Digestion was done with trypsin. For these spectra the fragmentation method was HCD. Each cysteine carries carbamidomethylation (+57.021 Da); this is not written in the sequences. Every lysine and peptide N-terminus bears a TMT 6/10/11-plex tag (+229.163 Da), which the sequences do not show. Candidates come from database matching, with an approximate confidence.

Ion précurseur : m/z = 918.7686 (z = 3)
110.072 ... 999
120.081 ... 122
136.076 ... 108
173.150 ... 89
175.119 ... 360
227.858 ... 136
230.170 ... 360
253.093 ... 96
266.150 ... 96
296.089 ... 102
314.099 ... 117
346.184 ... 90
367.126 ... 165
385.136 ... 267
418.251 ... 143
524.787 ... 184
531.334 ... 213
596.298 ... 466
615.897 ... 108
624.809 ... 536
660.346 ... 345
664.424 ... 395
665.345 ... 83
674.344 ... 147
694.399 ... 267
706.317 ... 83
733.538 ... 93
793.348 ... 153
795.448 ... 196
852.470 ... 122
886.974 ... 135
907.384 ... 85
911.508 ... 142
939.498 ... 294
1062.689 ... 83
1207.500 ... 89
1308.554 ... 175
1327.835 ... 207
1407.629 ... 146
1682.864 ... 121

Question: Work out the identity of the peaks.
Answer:
Imm-H: 110.072
b10++: 624.809
b9++: 596.298
y1: 175.119
intact tag: 230.170
b7: 939.498
b4: 694.399
b3: 531.334
b5: 795.448
y12: 1308.554
y8: 793.348
b11++: 674.344
y13: 1407.629
b2: 418.251
a7: 911.508
b6: 852.470
Imm-Y: 136.076
int HD: 253.093
y11: 1207.500
y9: 907.384
y7: 706.317
b11-H2O++: 665.345

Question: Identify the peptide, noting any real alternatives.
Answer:
1. STIYTGSHDGVVTNWNSGSGTNDR: confident